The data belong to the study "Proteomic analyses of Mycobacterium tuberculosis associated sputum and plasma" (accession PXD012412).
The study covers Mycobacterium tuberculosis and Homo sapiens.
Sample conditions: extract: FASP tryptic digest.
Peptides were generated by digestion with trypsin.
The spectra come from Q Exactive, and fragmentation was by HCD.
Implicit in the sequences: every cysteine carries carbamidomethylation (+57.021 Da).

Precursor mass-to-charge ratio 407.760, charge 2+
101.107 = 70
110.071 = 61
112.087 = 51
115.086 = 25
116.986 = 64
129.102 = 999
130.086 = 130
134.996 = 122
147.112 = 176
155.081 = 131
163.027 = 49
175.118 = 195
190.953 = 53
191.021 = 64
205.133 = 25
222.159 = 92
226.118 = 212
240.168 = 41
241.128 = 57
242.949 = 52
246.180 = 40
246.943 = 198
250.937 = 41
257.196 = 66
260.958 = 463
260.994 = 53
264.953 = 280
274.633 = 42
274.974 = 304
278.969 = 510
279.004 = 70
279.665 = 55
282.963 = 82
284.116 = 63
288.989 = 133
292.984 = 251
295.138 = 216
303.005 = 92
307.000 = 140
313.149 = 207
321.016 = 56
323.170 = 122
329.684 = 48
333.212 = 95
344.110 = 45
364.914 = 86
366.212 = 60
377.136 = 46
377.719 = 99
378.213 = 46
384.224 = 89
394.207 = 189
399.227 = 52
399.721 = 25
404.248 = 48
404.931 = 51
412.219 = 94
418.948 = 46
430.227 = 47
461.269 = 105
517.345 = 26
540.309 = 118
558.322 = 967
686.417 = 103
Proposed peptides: {"KKPGASVK": "99%"}
Modified residues: none
Bond coverage: 7 of 7
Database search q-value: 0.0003
Observed mass: 813.505 Da
Specificity: one end was not made by the enzyme
Residues whose order the peaks leave open: none
Identified fragments:
- a1, 101.107
- y1-H2O, 129.102
- y1-NH3, 130.086
- y1, 147.112
- internal-PGA, 226.118
- b2-NH3, 240.168
- y2, 246.180
- b2, 257.196
- y6++, 279.665
- internal-PGAS, 313.149
- y3, 333.212
- y4, 404.248
- internal-PGASV, 412.219
- y5, 461.269
- y6-H2O, 540.309
- y6, 558.322
- y7, 686.417